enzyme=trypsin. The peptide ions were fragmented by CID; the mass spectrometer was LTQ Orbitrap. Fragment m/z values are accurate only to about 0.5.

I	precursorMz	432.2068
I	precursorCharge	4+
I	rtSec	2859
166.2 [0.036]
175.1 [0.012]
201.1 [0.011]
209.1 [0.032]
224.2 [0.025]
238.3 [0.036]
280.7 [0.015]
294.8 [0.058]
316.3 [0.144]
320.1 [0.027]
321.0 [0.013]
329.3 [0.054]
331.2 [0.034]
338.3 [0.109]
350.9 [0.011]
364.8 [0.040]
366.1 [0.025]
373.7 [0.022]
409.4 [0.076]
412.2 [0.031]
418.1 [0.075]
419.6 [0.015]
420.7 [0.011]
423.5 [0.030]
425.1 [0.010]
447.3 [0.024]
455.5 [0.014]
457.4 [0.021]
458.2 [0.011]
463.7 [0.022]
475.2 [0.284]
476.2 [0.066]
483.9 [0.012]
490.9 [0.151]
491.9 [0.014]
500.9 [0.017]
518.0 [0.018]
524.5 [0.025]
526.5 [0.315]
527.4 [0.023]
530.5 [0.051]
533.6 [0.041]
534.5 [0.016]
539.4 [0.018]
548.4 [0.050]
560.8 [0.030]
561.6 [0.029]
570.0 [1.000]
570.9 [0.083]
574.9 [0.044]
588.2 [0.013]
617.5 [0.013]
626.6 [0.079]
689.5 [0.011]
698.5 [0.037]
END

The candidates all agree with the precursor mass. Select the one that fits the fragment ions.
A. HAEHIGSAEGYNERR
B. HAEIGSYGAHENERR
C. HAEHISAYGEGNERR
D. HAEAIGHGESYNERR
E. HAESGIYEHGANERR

C, that is, HAEHISAYGEGNERR. The matched b and y ions number 16 for A, 11 for B, 26 for C, 10 for D and 12 for E.

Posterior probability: 99%
Identified fragments: 570.0 -> y(10)²⁺, 526.5 -> y(9)²⁺, 475.2 -> b(4), 490.9 -> y(8)²⁺, 316.3 -> y(5)²⁺, 338.3 -> b(6)²⁺ or b(3), 409.4 -> y(7)²⁺, 476.2 -> b(4) M+1, 548.4 -> b(10)²⁺, 698.5 -> b(13)²⁺, 331.2 -> y(2), 209.1 -> b(2), 320.1 -> b(3)-H2O, 373.7 -> b(7)²⁺